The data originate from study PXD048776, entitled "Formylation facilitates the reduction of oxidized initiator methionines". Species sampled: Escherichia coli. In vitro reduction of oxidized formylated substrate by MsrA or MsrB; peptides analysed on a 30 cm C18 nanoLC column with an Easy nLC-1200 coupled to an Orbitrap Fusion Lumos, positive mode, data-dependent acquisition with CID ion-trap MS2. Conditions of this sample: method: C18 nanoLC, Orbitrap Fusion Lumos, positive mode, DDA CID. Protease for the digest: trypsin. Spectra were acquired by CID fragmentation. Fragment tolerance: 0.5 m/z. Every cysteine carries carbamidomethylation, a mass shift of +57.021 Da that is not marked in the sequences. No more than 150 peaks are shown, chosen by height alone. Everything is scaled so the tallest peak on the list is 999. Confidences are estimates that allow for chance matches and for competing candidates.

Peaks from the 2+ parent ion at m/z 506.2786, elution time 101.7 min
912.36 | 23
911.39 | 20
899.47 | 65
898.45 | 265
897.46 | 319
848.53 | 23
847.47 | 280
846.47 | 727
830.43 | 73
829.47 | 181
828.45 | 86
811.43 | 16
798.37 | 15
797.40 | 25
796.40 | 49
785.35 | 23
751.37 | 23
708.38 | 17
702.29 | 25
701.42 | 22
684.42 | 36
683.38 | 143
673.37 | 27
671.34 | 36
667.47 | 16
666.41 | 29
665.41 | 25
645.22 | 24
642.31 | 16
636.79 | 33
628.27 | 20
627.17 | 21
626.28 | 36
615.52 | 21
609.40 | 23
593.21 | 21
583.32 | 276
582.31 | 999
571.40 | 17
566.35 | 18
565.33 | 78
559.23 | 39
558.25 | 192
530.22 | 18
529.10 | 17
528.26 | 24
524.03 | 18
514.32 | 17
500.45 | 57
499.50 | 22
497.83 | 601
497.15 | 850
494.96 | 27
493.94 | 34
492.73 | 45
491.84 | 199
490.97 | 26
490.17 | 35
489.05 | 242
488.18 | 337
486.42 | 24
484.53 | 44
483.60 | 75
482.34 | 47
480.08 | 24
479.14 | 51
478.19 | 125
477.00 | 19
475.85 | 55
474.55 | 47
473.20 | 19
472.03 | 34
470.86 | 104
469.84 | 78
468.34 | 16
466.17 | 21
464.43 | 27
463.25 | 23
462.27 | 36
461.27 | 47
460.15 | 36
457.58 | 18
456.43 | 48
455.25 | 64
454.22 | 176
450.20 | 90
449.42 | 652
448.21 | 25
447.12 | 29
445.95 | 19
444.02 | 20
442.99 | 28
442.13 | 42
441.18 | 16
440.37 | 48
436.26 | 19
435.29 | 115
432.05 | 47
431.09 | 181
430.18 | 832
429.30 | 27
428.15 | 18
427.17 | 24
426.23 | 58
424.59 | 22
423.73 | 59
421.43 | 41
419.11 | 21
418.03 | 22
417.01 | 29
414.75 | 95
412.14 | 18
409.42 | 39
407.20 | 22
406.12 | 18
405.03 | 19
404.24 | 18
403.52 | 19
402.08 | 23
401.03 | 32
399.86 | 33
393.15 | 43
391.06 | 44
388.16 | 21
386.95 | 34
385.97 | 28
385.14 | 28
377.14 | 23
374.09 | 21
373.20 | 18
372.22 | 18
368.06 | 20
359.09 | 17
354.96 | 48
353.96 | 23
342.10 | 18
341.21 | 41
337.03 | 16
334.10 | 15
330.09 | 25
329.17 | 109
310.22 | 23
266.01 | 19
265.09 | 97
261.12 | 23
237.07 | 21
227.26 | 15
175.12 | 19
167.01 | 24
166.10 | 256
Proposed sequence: LLNLQTYF (prob. 0.99)
Monoisotopic mass: 1010.5437 Da
Error: -1.0 ppm
Matched intensity: 50%
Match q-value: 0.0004
Species: Escherichia coli
Measured neutral mass: 1010.543 Da
Specificity: one end was not made by the enzyme
Residues the ladder does not order: none
Peak identities:
  166.10 y_1
  329.17 y_2
  341.21 b_3
  430.18 y_3
  431.09 y_3 isotope
  454.22 b_4
  455.25 b_4 isotope
  497.15 parent-H2O++
  558.25 y_4
  559.23 y_4 isotope
  565.33 b_5-NH3
  566.35 b_5-NH3 isotope
  582.31 b_5
  583.32 b_5 isotope
  665.41 b_6-H2O
  666.41 b_6-NH3
  667.47 b_6-NH3 isotope
  671.34 y_5
  683.38 b_6
  684.42 b_6 isotope
  785.35 y_6
  828.45 b_7-H2O
  829.47 b_7-NH3
  830.43 b_7-NH3 isotope
  846.47 b_7
  847.47 b_7 isotope
  898.45 y_7
  899.47 y_7 isotope